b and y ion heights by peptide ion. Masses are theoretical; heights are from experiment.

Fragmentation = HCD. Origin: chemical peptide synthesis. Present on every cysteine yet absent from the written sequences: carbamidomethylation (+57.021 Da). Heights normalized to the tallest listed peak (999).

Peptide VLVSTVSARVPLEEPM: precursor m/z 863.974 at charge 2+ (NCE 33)
150.058 110 y1
213.160 360 b2
247.111 999 y2
312.228 80 b3
376.154 20 y3
399.260 20 b4
500.308 30 b5
715.333 80 y6
814.401 20 y7
913.547 150 b9
970.503 50 y8
1012.615 160 b10
1041.540 70 y9
1128.572 230 y10
1222.752 40 b12
1227.640 110 y11
1328.688 70 y12
1351.794 150 b13
1415.720 170 y13
1480.837 350 b14
1514.788 50 y14

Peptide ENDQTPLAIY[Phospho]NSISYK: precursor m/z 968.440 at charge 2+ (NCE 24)
147.113 30 y1
244.093 20 b2
310.176 30 y2
359.120 20 b3
397.208 130 y3
487.178 30 b4
588.226 300 b5
597.324 20 y5
674.831 210 y11^2
711.367 30 y6
725.355 80 y12^2
789.384 20 y13^2
798.363 60 b7
869.400 80 b8
954.397 320 y7
982.484 60 b9
1067.481 200 y8
1138.518 290 y9
1348.655 999 y11
1449.703 130 y12

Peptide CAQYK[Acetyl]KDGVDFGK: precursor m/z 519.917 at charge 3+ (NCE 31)
147.113 410 y1
204.134 440 y2
232.075 509 b2
351.203 999 y3
360.134 390 b3
433.224 210 y8^2
466.230 360 y4
468.716 100 b7^2
518.277 450 y9^2
523.197 60 b4
565.298 110 y5
599.809 879 y10^2
622.320 490 y6
663.838 400 y11^2
699.357 639 y12^2
737.346 679 y7
865.441 450 y8
1035.547 180 y9
1198.610 60 y10

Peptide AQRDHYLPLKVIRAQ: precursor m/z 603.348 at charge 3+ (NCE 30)
147.076 280 y1
304.649 120 b5^2
357.735 160 y6^2
374.215 80 y3
386.180 839 b6^2
414.277 40 y7^2
442.722 879 b7^2
462.803 999 y8^2
471.231 80 b4
487.299 240 y4
491.249 160 b8^2
519.345 160 y9^2
547.791 80 b9^2
586.367 480 y5
608.290 360 b5
611.838 80 b10^2
661.372 80 b11^2
669.406 40 y11^2
714.462 559 y6
771.353 240 b6
827.546 200 y7
884.437 719 b7
924.599 879 y8
1037.683 40 y9
1094.574 40 b9

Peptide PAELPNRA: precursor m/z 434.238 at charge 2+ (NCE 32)
169.097 490 b2
229.130 50 y4^2
298.140 460 b3
411.224 80 b4
457.252 939 y4
570.336 500 y5
699.378 879 y6
770.416 999 y7

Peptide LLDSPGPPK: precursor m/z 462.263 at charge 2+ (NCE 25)
227.175 290 b2
244.166 10 y2
341.218 40 y3
342.202 50 b3
398.240 20 y4
405.721 20 y8^2
429.234 20 b4
495.293 150 y5
582.325 130 y6
697.352 999 y7
810.436 200 y8

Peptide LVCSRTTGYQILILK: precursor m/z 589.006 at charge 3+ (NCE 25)
147.113 40 y1
213.160 140 b2
260.197 60 y2
373.190 20 b3
373.281 10 y3
486.365 20 y4
583.785 20 b10^2
599.449 30 y5
640.327 10 b11^2
696.914 90 y12^2
727.508 20 y6
776.929 999 y13^2
826.464 150 y14^2
947.592 10 y8

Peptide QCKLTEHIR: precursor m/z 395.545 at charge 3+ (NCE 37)
175.119 889 y1
213.135 509 y3^2
277.656 40 y4^2
288.203 959 y2
289.096 20 b2
328.180 120 y5^2
384.722 50 y6^2
425.262 999 y3
530.276 10 b4
554.305 460 y4
655.352 579 y5
768.436 250 y6
896.531 10 y7

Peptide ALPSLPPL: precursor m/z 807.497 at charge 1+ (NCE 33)
185.128 20 b2
229.155 250 y2
282.181 20 b3
326.207 999 y3
369.213 70 b4
439.292 10 y4
482.297 10 b5
623.376 20 y6

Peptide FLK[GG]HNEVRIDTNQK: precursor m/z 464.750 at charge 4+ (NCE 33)
147.113 280 y1
195.111 20 y3^2
261.160 150 b2
275.171 60 y2
380.209 70 b8^3
389.214 30 y3
451.901 200 y11^3
456.246 50 b10^3
487.275 410 y8^2
489.928 30 b11^3
490.262 230 y4
503.298 40 b3
532.613 370 y12^3
570.308 200 y13^3
605.289 90 y5
608.818 599 y10^2
640.357 30 b4
677.347 999 y11^2
683.865 110 b10^2
718.373 100 y6
734.389 140 b11^2
754.399 70 b5
791.410 100 b12^2
798.416 80 y12^2
973.543 30 y8
1216.628 50 y10

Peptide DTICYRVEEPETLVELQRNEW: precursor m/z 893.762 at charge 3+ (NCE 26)
205.097 726 y1
217.082 111 b2
330.166 40 b3
334.140 50 y2
423.217 61 y6^2
448.183 61 y3
537.272 40 y8^2
583.761 61 b9^2
604.284 353 y4
632.287 40 b10^2
696.809 121 b11^2
732.342 565 y5
747.332 515 b12^2
757.386 141 y12^2
803.875 313 b13^2
809.361 61 b6
845.426 545 y6
853.409 151 b14^2
886.429 71 y14^2
908.429 61 b7
917.930 151 b15^2
974.469 999 y7
1037.472 252 b8
1038.501 61 b17^2
1073.537 646 y8
1095.545 61 y17^2
1116.552 363 b18^2
1166.515 979 b9
1173.573 242 b19^2
1175.560 161 y18^2
1186.621 131 y9
1232.102 50 y19^2
1238.095 747 b20^2
1392.610 91 b11
1493.658 50 b12

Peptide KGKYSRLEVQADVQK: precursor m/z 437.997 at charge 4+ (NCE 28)
147.113 170 y1
186.124 30 b2
187.624 20 y3^2
245.137 30 y4^2
275.171 170 y2
280.656 40 y5^2
314.219 20 b3
321.519 100 b8^3
344.685 20 y6^2
354.542 100 b9^3
360.711 20 b6^2
374.240 310 y3
397.228 120 b10^3
417.253 10 b7^2
420.907 10 b11^3
481.775 669 b8^2
489.267 519 y4
531.309 999 b9^2
540.962 40 y14^3
560.304 709 y5
564.314 10 b5
595.338 410 b10^2
630.857 80 b11^2
688.362 170 y6
737.904 30 b13^2
962.542 20 b8
1061.610 10 b9